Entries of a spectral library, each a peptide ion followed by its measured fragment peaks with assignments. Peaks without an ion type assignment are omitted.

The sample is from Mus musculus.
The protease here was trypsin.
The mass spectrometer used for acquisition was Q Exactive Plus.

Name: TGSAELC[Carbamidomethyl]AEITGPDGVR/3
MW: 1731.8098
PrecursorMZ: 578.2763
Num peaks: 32
131.081 82 a2
133.043 142 C(cam) immonium
159.076 194 b2
175.119 252 y1
187.144 68 int IT-28
197.128 82 int IT-18
201.087 138 int AE
215.139 90 int IT
228.098 54 b3-18
232.076 64 int C[Carbamidomethyl]A
270.108 62 int GPD
272.148 144 y5^2
274.121 56 int LC[Carbamidomethyl]
299.134 62 b4-18
331.209 600 y3
361.117 127 int C[Carbamidomethyl]AE
428.177 114 b5-18
446.189 86 b5
446.242 115 y4
541.261 95 b6-18
543.285 408 y5
559.270 95 b6
583.284 53 y6-17
600.310 771 y6
701.359 999 y7
772.327 85 b8-18
790.337 99 b8
814.436 225 y8
901.365 103 b9-18
919.382 155 b9
943.480 97 y9
1014.524 55 y10
Confidence: very strong, 99%

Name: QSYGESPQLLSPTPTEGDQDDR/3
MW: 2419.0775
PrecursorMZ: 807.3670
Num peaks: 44
171.113 233 int PT-28
175.119 280 y1
185.092 84 int SP
193.097 88 int YG-28
199.108 257 int PT
216.098 106 b2
221.092 145 int YG
226.119 385 int PQ
274.104 44 int GES
286.139 44 int SPT
290.146 320 y2
313.151 79 int SPQ
314.208 40 int LLS
339.203 202 int PQL
362.135 41 b3-17
419.156 114 b4-17
426.236 51 int SPQL
516.716 259 y9^2
533.230 259 y4
539.315 103 int PQLLS
548.203 45 b5-17
565.226 50 b5
615.765 43 y11^2
634.243 190 b6-18
635.236 97 b6-17
652.259 143 b6
705.279 302 y6
834.319 200 y7
859.356 229 b8-18
877.369 483 b8
935.368 211 y8
972.439 101 b9-18
973.436 186 b9-17
990.452 183 b9
1032.420 858 y9
1085.525 40 b10-18
1133.483 155 y10
1172.558 42 b11-18
1190.563 48 b11
1212.502 182 y11-18
1230.526 999 y11
1317.559 504 y12
1412.627 38 y13-18
1430.649 102 y13
Confidence: very strong, 99%